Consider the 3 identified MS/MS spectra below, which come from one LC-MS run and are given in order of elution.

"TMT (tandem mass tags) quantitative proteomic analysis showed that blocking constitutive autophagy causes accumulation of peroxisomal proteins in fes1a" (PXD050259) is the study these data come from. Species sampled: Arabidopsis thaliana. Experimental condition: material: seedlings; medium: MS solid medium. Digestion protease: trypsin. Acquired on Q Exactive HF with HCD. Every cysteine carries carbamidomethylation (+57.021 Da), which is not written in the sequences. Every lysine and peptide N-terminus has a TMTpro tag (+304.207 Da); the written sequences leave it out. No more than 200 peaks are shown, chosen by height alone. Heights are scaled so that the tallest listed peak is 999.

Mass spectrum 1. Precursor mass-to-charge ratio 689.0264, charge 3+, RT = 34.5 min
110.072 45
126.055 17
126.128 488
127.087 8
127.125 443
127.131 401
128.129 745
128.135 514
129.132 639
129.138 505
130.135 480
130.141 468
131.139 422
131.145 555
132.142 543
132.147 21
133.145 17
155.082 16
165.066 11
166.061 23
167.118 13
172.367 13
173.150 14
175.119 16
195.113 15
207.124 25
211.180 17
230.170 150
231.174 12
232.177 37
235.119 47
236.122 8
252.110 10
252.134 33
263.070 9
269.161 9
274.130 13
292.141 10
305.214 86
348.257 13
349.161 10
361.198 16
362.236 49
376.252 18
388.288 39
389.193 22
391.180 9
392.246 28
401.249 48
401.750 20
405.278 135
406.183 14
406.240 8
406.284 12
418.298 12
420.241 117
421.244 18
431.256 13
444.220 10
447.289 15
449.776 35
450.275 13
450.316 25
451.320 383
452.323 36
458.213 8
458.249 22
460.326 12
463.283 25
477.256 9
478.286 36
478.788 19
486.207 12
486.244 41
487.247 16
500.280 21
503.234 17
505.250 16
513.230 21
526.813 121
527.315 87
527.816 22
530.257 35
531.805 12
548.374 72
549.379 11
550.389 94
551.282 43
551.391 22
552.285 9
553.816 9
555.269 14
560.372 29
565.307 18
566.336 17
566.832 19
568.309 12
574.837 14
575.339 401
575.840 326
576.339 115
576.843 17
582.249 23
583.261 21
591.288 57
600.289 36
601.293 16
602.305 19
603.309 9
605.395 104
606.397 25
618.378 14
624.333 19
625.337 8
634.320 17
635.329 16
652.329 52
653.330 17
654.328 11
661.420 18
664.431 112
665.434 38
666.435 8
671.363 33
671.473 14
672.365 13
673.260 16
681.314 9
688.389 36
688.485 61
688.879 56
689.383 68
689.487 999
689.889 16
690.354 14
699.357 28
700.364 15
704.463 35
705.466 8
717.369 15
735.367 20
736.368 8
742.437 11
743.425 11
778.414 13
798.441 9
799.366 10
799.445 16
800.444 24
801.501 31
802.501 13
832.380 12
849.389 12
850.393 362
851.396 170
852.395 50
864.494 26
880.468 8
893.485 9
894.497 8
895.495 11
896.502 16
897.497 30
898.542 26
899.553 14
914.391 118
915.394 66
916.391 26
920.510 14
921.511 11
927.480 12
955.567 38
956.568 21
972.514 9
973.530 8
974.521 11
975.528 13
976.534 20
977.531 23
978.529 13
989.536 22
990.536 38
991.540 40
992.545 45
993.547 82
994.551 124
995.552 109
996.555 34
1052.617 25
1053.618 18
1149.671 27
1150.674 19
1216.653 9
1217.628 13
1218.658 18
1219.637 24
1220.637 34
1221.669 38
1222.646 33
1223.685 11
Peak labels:
110.072: H immonium
126.128: reporter
127.125: reporter
127.131: reporter
128.129: reporter
128.135: reporter
129.132: reporter
129.138: reporter
130.135: reporter
130.141: reporter
131.139: reporter
131.145: reporter
132.142: reporter
132.147: reporter
133.145: reporter
252.134: internal PPG
292.141: internal GPH
305.214: intact tag
349.161: internal PHN
389.193: internal PGPH
392.246: a1
401.249: y4 2+
401.750: y4 2+ iso1
406.183: internal GPHN
420.241: b1
421.244: b1 iso1
449.776: y5 2+
450.275: y5 2+ iso1
451.320: y1
452.323: y1 iso1
478.286: y6 2+
478.788: y6 2+ iso1
486.244: internal PPGPH
487.247: internal PPGPH iso1
503.234: internal PGPHN
526.813: y7 2+
527.315: y7 2+ iso1
527.816: y7 2+ iso2
550.389: y2
551.282: b2
551.391: y2 iso1
552.285: b2 iso1
575.339: y8 2+
575.840: y8 2+ iso1
576.339: y8 2+ iso2
576.843: y8 2+ iso3
600.289: internal PPGPHN
601.293: internal PPGPHN iso1
602.305: internal PGPHNV
603.309: internal PGPHNV iso1
624.333: a3
625.337: a3 iso1
634.320: b3-H2O
635.329: b3-H2O iso1
652.329: b3
653.330: b3 iso1
654.328: b3 iso2
664.431: y3
665.434: y3 iso1
666.435: y3 iso2
735.367: b4-CH4SO
736.368: b4-CH4SO iso1
799.366: b4
850.393: b5-CH4SO
851.396: b5-CH4SO iso1
852.395: b5-CH4SO iso2
898.542: y5
899.553: y5 iso1
914.391: b5
915.394: b5 iso1
916.391: b5 iso2
955.567: y6
956.568: y6 iso1
1052.617: y7
1053.618: y7 iso1
1149.671: y8
1150.674: y8 iso1
First choice: DMTM[+15.9949]DPPGPHNVK via the M+2 peak
Assignment confidence: very strong, 99%
Formula: C76[13C]14H145N19[15N]4O27S2; Theoretical neutral mass: 2062.0473 Da; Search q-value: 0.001

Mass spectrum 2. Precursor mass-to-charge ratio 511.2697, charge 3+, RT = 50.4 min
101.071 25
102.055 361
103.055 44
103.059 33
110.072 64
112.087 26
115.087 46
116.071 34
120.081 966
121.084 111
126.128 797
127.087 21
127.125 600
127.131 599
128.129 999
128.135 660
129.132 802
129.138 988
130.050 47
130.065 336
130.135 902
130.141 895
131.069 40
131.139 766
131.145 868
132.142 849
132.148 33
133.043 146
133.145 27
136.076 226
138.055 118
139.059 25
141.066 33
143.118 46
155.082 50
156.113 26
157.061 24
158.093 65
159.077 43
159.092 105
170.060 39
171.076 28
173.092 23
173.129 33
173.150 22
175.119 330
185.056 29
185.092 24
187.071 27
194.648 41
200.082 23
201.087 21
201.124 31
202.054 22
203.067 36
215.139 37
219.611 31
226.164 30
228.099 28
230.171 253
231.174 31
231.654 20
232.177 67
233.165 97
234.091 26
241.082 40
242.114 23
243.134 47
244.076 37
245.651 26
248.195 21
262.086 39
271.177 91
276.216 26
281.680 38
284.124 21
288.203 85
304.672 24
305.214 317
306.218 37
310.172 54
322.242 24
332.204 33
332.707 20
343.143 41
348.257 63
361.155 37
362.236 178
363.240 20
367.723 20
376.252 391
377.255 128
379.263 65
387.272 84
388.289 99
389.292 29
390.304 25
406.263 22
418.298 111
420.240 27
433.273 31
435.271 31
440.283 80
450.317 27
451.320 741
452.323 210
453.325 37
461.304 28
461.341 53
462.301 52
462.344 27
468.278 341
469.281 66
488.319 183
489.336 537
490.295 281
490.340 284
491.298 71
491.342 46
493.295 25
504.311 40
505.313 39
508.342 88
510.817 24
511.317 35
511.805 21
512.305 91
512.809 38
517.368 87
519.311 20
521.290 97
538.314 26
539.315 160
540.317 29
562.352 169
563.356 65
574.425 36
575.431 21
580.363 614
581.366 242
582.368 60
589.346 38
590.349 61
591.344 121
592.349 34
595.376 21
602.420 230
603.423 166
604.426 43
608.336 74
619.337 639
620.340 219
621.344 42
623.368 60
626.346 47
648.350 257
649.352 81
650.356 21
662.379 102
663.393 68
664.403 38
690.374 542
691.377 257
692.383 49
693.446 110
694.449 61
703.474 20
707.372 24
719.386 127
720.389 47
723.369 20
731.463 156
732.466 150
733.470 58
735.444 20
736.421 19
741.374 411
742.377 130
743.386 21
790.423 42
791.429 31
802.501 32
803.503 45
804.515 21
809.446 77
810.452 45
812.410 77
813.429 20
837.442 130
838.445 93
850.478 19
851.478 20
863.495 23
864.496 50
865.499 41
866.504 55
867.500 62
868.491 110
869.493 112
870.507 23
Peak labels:
112.087: R-NH3 immonium
126.128: reporter
127.125: reporter
127.131: reporter
128.129: reporter
128.135: reporter
129.132: reporter
129.138: reporter
130.135: reporter
130.141: reporter
131.139: reporter
131.145: reporter
132.142: reporter
132.148: reporter
133.043: C(cam) immonium
133.145: reporter
136.076: Y immonium
158.093: y1-NH3
175.119: y1
271.177: y2-NH3
288.203: y2
305.214: intact tag
306.218: intact tag iso1
343.143: internal CTV-H2O
361.155: internal CTV
387.272: y3
440.283: a1
468.278: b1
469.281: b1 iso1
488.319: y4
539.315: b2
540.317: b2 iso1
608.336: b3-H2O
626.346: b3
648.350: y5
649.352: y5 iso1
650.356: y5 iso2
719.386: y6
720.389: y6 iso1
723.369: b4-H2O
741.374: b4
742.377: b4 iso1
743.386: b4 iso2
790.423: y7
791.429: y7 iso1
812.410: b5
First choice: YASDAACTVLR via the M+1 peak
Assignment confidence: very strong, 99%
Formula: C59[13C]7H108N16[15N]2O21S; Theoretical neutral mass: 1529.7833 Da; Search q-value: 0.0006

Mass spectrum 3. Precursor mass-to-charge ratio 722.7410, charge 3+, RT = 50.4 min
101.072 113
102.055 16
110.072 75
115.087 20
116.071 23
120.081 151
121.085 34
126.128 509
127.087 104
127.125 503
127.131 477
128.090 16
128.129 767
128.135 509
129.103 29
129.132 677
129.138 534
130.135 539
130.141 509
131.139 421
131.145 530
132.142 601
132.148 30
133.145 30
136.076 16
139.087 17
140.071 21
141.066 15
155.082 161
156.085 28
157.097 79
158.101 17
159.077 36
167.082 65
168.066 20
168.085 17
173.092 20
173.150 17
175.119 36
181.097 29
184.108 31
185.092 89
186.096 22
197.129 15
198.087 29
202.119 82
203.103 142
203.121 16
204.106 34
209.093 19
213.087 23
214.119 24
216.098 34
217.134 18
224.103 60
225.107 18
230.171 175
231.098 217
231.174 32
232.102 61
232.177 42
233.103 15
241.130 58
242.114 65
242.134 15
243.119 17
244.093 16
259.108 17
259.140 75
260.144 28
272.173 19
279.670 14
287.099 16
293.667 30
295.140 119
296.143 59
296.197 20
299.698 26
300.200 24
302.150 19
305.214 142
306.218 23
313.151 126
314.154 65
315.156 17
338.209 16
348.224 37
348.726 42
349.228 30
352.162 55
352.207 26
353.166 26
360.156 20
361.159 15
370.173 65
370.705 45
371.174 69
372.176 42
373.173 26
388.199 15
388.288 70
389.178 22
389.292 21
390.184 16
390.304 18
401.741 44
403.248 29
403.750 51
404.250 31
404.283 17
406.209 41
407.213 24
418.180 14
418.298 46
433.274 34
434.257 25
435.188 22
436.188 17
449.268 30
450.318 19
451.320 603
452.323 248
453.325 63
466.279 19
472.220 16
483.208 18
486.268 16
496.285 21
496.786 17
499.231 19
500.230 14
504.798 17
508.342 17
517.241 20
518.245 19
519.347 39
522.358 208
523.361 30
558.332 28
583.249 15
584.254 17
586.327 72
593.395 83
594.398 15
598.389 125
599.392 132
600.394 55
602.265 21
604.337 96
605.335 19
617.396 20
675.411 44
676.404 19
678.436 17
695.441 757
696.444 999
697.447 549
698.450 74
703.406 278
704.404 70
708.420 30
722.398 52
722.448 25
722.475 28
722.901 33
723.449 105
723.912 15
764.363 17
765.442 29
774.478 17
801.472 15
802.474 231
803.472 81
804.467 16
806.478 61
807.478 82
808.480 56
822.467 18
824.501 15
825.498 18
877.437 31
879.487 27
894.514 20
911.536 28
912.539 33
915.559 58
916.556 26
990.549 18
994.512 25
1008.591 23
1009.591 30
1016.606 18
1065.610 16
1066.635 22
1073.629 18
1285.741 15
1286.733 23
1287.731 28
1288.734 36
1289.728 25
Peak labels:
101.072: Q immonium
126.128: reporter
127.125: reporter
127.131: reporter
128.129: reporter
128.135: reporter
129.132: reporter
129.138: reporter
130.135: reporter
130.141: reporter
131.139: reporter
131.145: reporter
132.142: reporter
132.148: reporter
133.145: reporter
214.119: internal GGV
244.093: internal GN[+0.9840]A
287.099: internal DGGG
305.214: intact tag
306.218: intact tag iso1
373.173: internal TGVD
433.274: b1
451.320: y1
452.323: y1 iso1
453.325: y1 iso2
522.358: y2
523.361: y2 iso1
586.327: b4-H2O
593.395: y3
594.398: y3 iso1
604.337: b4
605.335: b4 iso1
675.411: a5
703.406: b5
704.404: b5 iso1
708.420: y4
765.442: y5
774.478: a6
802.474: b6
803.472: b6 iso1
822.467: y6
879.487: y7
915.559: b7
916.556: b7 iso1
994.512: y8
1016.606: b8
1073.629: b9
1287.731: b11
1288.734: b11 iso1
1289.728: b11 iso2
First choice: QGGGVVITGVDGGGN[+0.9840]AAK
Assignment confidence: very strong, 99%
Formula: C80[13C]14H158N22[15N]4O31; Theoretical neutral mass: 2165.1937 Da; Error: +3.4 ppm; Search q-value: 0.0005